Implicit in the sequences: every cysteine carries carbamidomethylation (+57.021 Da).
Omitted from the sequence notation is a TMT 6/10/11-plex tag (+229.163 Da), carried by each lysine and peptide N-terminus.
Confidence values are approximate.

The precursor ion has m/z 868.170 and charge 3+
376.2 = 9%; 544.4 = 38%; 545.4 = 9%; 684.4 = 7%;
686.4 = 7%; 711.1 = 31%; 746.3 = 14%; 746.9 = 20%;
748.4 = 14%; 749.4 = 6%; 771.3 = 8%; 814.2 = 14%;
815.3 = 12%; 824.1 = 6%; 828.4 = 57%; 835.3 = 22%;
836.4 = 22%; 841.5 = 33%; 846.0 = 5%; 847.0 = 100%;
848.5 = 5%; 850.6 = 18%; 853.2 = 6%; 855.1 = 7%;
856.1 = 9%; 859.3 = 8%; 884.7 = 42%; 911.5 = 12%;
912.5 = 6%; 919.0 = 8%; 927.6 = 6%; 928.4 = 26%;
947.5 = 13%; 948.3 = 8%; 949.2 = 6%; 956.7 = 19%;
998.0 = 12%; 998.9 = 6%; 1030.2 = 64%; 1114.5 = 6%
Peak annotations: 376.2 = y1, 544.4 = y3, 545.4 = y3 13C, 686.4 = b2, 711.1 = b9(2+), 746.9 = b10(2+), 748.4 = y5, 828.4 = b11(2+), 835.3 = y6, 884.7 = b12(2+), 911.5 = b4, 912.5 = b4 13C, 919.0 = b13-H2O(2+), 928.4 = b13(2+), 947.5 = b14-H2O(2+), 956.7 = b14(2+), 1030.2 = b15(2+)
Candidate: VKPQPPLSDAYLSGM[+15.9949]PAK, probability 99%
Modifications: oxidation on M15
Share of listed intensity explained: 55%
Bond coverage: 10 of 17
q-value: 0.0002
Protein match: Large proline-rich protein BAG6 (BAG6, P46379)
Residues: 1032-1049
Observed mass: 2601.488 Da
Order not shown by the fragments: V1-K2, P3-Q4, P5-D9, P16-A17

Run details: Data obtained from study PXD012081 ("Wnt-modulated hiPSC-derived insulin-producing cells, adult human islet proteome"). The sample is from Homo sapiens. Recorded for this sample: run type: fraction series; material: hiPSC-derived pancreatic endocrine cells and adult pancreatic islets (mixed in TMT pool); extract: basic pH reversed-phase peptide fraction. Enzymatic digestion was performed using trypsin. Instrument: Orbitrap Fusion; fragmentation: CID. Expect fragment mass errors of up to 0.5 m/z.